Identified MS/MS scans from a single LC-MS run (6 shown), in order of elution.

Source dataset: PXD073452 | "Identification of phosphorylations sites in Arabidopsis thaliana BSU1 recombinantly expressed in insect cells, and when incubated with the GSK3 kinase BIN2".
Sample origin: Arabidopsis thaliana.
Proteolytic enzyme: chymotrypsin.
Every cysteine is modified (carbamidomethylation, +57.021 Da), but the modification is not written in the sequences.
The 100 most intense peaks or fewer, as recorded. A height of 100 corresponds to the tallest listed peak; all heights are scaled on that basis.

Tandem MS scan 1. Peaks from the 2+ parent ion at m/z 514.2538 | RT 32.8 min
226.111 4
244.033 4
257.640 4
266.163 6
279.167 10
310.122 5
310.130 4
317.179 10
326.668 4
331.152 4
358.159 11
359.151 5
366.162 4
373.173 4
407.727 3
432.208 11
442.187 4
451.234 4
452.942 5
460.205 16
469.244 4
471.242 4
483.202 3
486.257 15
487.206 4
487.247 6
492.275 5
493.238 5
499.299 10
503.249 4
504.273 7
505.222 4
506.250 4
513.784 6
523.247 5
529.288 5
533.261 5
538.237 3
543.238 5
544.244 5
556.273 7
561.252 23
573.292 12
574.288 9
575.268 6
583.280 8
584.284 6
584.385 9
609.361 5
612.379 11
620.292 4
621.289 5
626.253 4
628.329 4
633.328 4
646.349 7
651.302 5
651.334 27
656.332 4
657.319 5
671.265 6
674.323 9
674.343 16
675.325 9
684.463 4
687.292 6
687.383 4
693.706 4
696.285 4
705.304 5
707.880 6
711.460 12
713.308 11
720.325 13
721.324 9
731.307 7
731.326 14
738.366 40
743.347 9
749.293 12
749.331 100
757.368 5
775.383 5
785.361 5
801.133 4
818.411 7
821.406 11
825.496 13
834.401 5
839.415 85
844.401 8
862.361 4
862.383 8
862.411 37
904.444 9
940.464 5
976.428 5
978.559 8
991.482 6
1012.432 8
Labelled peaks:
mz,ion
279.167,y2+
358.159,int DEL
359.151,b4-H2O+
366.162,b7-H2O++
373.173,int KDE
432.208,int TSKD
460.205,int SKDE
486.257,int KDEL
487.247,b5-H2O+
620.292,b6+
633.328,y5-H2O+
651.334,y5+
731.326,b7-H2O+
738.366,y6+
749.331,b7+
821.406,y7-H2O+
839.415,y7+
844.401,b8-H2O+
862.411,b8+
940.464,y8+
Assignment: STTSKDELF - near certain

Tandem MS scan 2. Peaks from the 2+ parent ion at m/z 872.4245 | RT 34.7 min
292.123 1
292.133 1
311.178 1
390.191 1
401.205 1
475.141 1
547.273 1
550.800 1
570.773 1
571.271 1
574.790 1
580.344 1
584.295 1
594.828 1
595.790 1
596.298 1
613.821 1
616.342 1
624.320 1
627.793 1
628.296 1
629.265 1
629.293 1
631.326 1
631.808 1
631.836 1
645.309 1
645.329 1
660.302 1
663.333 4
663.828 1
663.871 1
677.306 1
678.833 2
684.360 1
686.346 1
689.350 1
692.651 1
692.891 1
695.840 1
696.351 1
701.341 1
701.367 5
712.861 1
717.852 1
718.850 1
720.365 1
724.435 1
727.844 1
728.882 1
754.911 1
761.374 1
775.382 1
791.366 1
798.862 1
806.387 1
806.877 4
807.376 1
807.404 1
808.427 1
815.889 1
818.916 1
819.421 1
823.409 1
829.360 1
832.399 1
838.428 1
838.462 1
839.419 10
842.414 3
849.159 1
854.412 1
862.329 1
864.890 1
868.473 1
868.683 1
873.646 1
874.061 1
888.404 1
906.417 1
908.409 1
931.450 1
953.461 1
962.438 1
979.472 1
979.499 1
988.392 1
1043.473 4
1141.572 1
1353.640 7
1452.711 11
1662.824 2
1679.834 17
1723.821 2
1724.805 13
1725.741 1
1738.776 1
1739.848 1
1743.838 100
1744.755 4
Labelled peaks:
mz,ion
292.133,y2+
570.773,b9++
571.271,b9++ isotope
627.793,b10++
628.296,b10++ isotope
701.367,y6+
717.852,b12-H2O++
806.877,b13++
807.376,b13++ isotope
838.428,y7+
888.404,b7-H2O+
906.417,b7+
953.461,y8+
1043.473,b8+
1353.640,b11+
1452.711,b12+
1743.838,precursor+
Assignment: QLM[+15.9949]RVM[+15.9949]DHPNVVCL - very likely

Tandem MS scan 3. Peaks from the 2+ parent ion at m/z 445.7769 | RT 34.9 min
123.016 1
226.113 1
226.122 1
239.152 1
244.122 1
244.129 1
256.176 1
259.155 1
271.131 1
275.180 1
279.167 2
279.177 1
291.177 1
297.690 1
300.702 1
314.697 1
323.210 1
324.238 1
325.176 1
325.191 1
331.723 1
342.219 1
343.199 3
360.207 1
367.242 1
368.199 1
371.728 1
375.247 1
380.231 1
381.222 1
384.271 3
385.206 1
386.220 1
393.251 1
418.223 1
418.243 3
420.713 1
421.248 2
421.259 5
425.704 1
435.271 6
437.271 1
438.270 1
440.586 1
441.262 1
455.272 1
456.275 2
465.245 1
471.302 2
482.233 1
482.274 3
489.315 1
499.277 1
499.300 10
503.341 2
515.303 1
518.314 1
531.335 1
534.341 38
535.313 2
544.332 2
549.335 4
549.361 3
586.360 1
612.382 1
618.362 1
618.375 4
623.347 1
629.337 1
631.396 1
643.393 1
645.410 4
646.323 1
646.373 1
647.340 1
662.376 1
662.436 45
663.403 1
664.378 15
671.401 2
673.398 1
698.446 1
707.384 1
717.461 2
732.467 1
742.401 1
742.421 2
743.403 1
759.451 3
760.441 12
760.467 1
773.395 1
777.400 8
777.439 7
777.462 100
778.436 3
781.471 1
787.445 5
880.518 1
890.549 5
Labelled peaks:
mz,ion
244.129,int DK
256.176,int VR
279.167,y2+
297.690,b5-H2O++
323.210,y5-NH3++
331.723,y5++
343.199,int DKV
380.231,b6++
384.271,int KVR
418.243,y3-NH3+
435.271,y3+
438.270,b4-H2O+
499.300,int DKVR
534.341,y4+
612.382,b5+
645.410,y5-NH3+
662.436,y5+
742.421,b6-NH3+
759.451,b6+
760.441,y6-NH3+
777.462,y6+
890.549,precursor+
Assignment: IDKVRFL - near certain

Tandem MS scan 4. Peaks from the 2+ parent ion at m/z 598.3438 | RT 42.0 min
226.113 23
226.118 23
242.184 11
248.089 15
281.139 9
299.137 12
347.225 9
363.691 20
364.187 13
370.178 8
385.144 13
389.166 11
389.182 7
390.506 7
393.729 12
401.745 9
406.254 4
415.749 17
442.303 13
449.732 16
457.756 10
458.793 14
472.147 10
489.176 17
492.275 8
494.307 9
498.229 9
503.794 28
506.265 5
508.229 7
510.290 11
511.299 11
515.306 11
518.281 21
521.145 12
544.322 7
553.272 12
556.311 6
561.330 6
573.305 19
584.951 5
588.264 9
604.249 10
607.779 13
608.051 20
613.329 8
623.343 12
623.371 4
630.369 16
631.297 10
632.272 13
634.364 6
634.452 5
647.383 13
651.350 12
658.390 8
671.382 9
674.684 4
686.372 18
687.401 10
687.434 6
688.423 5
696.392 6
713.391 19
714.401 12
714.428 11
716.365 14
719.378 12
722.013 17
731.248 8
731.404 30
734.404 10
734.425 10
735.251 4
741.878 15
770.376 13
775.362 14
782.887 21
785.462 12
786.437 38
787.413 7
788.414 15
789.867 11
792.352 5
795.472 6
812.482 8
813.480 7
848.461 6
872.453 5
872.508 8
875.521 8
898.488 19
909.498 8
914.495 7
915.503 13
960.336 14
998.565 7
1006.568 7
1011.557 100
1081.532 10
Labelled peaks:
mz,ion
364.187,y3-H2O+
393.729,y6++
457.756,y7++
492.275,y4-H2O+
510.290,y4+
573.305,b5+
623.371,y5+
786.437,y6+
898.488,b8-NH3+
914.495,y7+
1011.557,y8+
Assignment: ALPQYLKTVY - very likely

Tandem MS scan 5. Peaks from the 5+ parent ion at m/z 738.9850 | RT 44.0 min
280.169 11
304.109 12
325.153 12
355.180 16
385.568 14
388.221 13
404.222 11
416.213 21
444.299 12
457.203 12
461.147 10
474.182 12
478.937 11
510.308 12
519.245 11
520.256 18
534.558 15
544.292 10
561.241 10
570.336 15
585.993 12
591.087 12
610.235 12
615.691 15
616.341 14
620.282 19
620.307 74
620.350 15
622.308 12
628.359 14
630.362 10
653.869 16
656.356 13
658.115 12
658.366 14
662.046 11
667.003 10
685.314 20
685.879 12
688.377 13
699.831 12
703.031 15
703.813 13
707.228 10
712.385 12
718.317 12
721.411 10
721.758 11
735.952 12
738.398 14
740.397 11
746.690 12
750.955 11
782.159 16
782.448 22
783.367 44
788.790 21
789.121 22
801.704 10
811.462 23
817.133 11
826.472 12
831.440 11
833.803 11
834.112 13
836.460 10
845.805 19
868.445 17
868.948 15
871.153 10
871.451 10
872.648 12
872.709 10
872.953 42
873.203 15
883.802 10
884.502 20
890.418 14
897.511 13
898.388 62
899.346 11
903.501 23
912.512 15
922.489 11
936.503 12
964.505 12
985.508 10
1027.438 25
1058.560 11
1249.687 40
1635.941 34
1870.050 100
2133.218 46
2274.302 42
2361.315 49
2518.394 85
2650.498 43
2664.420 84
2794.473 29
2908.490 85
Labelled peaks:
mz,ion
404.222,y3+
416.213,int TDKA
461.147,int SEED
620.307,y5+
628.359,b11-NH3++
783.367,y6+
845.805,b23+++
884.502,b8+
898.388,y7+
1027.438,y8+
1635.941,b14+
1870.050,b16+
2274.302,b20+
2361.315,b21+
2518.394,b23-NH3+
2664.420,b24+
2908.490,b26+
Assignment: VIGRDMVIYPKLIHPHPPPISSSEEDYTDKAW - very likely

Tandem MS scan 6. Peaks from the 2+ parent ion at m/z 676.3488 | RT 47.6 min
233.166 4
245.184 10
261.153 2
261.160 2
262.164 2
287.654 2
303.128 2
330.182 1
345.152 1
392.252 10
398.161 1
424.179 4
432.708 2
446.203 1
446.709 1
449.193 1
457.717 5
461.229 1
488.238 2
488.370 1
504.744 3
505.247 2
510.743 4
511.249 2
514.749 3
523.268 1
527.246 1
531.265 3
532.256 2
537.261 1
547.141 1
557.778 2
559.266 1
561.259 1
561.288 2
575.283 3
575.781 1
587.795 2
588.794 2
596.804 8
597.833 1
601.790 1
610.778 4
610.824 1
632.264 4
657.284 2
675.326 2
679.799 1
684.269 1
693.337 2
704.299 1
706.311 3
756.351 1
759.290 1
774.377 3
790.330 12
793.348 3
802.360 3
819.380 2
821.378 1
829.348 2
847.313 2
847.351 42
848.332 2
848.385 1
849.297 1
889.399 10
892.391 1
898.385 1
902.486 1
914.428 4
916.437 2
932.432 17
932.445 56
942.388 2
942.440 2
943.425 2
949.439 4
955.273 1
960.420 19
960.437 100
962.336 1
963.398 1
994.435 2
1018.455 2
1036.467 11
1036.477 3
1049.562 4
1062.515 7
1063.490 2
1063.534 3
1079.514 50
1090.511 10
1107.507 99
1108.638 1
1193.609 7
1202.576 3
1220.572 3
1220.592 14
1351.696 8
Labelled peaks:
mz,ion
233.166,int IF-CO
245.184,y2+
261.160,int IF
303.128,b4+
392.252,y3+
424.179,b9++
588.794,y11-NH3++
601.790,b12-H2O++
657.284,b7-H2O+
790.330,b8+
829.348,b9-H2O+
847.351,b9+
932.445,a10+
960.437,b10+
1049.562,y9+
1079.514,a11+
1107.507,b11+
1193.609,y11+
1202.576,b12-H2O+
1220.592,b12+
Assignment: ASGSSREDGIFLL - near certain